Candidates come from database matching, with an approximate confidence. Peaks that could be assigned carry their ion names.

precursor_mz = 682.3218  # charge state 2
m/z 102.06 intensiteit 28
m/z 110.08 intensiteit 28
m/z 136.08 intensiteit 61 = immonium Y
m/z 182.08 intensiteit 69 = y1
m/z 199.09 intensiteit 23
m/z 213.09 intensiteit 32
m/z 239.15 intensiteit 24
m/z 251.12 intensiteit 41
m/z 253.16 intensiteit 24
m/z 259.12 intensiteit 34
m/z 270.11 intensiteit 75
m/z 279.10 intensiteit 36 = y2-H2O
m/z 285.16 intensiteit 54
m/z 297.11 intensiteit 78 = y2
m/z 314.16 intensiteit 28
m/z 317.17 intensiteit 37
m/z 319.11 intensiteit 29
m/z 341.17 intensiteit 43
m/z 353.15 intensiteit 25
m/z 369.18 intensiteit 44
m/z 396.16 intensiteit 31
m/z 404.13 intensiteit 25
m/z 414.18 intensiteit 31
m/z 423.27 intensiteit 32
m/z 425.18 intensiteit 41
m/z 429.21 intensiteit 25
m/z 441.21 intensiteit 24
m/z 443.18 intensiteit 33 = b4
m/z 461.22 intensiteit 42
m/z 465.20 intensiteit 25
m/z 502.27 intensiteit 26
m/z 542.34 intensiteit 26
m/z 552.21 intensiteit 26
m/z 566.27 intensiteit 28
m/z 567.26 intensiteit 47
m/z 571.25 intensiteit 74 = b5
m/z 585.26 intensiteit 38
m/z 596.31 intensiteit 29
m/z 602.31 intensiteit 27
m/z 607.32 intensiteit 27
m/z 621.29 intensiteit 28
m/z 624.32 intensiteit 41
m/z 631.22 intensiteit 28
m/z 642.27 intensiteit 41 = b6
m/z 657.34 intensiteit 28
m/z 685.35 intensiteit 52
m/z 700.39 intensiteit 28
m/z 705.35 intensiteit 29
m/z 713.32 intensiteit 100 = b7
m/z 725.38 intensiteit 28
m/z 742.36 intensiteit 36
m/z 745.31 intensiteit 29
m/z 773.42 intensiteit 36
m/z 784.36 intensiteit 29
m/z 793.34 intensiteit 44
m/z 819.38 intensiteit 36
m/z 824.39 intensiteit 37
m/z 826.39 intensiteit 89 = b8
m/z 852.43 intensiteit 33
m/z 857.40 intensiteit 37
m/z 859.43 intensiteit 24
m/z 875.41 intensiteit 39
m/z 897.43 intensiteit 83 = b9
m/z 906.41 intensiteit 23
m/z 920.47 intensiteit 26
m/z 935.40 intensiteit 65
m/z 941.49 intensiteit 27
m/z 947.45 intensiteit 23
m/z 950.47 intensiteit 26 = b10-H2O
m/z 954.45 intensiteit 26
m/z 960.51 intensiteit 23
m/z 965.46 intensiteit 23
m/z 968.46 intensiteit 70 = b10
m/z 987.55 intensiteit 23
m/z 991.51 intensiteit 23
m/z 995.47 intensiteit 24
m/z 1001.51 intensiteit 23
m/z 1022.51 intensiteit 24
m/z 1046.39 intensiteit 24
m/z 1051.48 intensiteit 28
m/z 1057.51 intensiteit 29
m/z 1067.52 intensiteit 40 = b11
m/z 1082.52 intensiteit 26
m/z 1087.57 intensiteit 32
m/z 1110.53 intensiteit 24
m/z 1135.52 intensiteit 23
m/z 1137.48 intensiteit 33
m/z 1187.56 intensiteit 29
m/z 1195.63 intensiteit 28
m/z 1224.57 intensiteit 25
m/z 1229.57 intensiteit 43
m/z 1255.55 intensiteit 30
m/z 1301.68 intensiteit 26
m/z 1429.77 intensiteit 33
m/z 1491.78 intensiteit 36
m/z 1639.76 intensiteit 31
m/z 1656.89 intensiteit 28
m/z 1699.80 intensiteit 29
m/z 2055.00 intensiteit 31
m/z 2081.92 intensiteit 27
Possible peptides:
- PDTEQAALAAVDY (0.99)
Formula: C59H90N14O23
Mass error: -0.9 ppm
Intensity explained: 23%
Bond coverage: 9 of 12
From protein: Alpha-2-HS-glycoprotein (AHSG, P12763)
Order taken from the database: P1-E4

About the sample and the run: Sample organism: Homo sapiens. Recorded for this sample: run type: fraction series; strain: IHW09052; material: HLA-homozygous B lymphoblastoid cells; medium: RPMI with 15% fetal bovine serum and sodium pyruvate; extract: HLA-DQ-bound peptides (SPVL3 antibody affinity eluate); fraction: RP-HPLC fraction 22. Digestion: none; peptides measured without protease treatment. Recorded on TripleTOF 5600.